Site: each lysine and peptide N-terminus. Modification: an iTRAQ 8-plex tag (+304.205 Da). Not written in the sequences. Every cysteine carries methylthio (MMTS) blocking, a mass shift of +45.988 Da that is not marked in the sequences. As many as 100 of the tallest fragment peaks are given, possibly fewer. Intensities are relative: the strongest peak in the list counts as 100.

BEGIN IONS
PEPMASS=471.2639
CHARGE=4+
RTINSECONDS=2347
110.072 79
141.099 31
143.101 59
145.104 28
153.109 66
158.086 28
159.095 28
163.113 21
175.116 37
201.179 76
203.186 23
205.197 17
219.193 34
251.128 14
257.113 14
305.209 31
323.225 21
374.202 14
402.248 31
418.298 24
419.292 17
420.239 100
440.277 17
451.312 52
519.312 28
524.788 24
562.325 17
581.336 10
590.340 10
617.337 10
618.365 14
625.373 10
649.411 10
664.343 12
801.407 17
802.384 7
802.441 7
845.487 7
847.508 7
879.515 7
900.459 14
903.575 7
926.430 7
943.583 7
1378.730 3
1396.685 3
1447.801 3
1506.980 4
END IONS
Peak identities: {"y1": 175.116, "y4": 402.248, "y6": 664.343, "y7": 801.407, "y8": 900.459, "b1": 420.239, "b2": 519.312, "b3": 618.365, "b5": 845.487, "immonium H": 110.072}
Proposed peptide: DVVVQHVHFDGLGR
Reliability: near certain, 99%
Modified residues: only the fixed ones | Chemical formula: C77[13C]7H132N25[15N]O23 | Error: +5.4 ppm | Bond coverage: 9 of 13 | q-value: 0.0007 | Protein match: Sorting and assembly machinery component 50 homolog (SAMM50, Q9Y512) | Residues: 44-57 | Measured neutral mass: 1881.026 Da

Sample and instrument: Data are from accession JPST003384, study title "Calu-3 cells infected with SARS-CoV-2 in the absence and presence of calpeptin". The sample under study is from Homo sapiens. Conditions of this sample: strain: Calu-3; material: cells. Peptides were generated by digestion with trypsin. Mass spectrometer: TripleTOF 5600.